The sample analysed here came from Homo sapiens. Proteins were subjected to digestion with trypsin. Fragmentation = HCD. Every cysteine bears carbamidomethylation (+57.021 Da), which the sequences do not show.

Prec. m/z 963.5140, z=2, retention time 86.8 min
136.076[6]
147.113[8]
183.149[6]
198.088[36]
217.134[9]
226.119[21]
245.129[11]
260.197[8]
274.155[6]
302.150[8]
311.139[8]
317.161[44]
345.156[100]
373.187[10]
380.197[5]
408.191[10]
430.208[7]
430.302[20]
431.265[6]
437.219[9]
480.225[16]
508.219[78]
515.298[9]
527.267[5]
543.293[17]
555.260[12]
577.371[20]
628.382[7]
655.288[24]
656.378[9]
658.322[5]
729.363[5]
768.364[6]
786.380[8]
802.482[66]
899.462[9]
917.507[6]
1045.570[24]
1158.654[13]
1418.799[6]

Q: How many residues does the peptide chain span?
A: Length: 17 residues.

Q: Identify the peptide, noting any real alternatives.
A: (carb)-GPFYFILGADPQFGLIK
Match probability: 0.99

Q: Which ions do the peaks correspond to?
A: 136.076 is immonium Y | 147.113 is y1 | 198.088 is b2 | 217.134 is internal PF-CO | 226.119 is internal PQ | 245.129 is internal PF | 260.197 is y2 | 311.139 is internal FY | 317.161 is a3 | 345.156 is b3 | 373.187 is internal PQF | 408.191 is internal PFY | 430.208 is internal PQFG | 430.302 is y4 | 431.265 is internal FILG | 480.225 is a4 | 508.219 is b4 | 543.293 is internal PQFGL | 555.260 is internal PFYF | 577.371 is y5 | 655.288 is b5 | 656.378 is internal PQFGLI | 802.482 is y7 | 917.507 is y8 | 1045.570 is y10 | 1158.654 is y11 | 1418.799 is y13

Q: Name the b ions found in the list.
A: b2, b3, b4 and b5.